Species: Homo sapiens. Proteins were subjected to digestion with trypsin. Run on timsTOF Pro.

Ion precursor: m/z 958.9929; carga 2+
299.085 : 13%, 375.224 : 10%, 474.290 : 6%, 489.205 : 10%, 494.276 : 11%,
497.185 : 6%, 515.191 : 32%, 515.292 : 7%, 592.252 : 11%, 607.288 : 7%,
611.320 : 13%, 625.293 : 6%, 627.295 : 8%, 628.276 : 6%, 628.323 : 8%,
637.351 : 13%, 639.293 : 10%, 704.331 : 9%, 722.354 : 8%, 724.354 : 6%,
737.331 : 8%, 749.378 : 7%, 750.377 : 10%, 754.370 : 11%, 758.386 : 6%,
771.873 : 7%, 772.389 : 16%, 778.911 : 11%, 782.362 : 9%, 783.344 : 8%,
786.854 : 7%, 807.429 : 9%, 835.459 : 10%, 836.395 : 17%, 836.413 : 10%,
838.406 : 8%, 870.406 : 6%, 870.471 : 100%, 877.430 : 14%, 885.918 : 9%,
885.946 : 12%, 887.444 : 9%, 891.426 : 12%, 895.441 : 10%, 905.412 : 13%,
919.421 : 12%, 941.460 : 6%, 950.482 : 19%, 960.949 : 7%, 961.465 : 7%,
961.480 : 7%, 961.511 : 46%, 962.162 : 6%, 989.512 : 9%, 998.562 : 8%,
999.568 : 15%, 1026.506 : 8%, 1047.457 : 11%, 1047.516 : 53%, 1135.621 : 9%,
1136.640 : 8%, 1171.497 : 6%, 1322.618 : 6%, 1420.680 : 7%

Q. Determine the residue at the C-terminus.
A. K, lysine.

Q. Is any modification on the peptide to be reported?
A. Nope.

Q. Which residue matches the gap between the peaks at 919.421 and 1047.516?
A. The gap equals 128.095 and corresponds to lysine (K), which has a residue mass of 128.095.

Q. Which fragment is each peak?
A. 375.22 = y3 | 474.29 = y4 | 515.19 = b6-17 | 627.30 = b7-18 | 628.28 = b7-17 | 628.32 = y12-17(2+) | 722.35 = b15(2+) | 754.37 = a8 | 771.87 = b16(2+) | 778.91 = y15(2+) | 782.36 = b8 | 835.46 = y16(2+) | 836.41 = b17(2+) | 870.47 = y9 | 877.43 = b18-17(2+) | 885.95 = b18(2+) | 891.43 = a9 | 919.42 = b9 | 950.48 = prec-17(2+) | 998.56 = y10 | 1047.52 = b10 | 1135.62 = y11

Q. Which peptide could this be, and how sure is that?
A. CGSLGNIHHKPGGGQVEVK
Confidence: very high, 99%
Other contenders: n/a

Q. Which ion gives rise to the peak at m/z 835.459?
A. It is y16(2+) at m/z 835.459: the last 16 residues (LGNIHHKPGGGQVEVK), charge 2+.

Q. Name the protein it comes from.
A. Microtubule-associated protein tau (MAPT, P10636), residues 639 to 657.

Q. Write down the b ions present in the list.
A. b8, b9, b10, b15, b16, b17 and b18.

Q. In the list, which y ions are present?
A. y3, y4, y9, y10, y11, y15 and y16.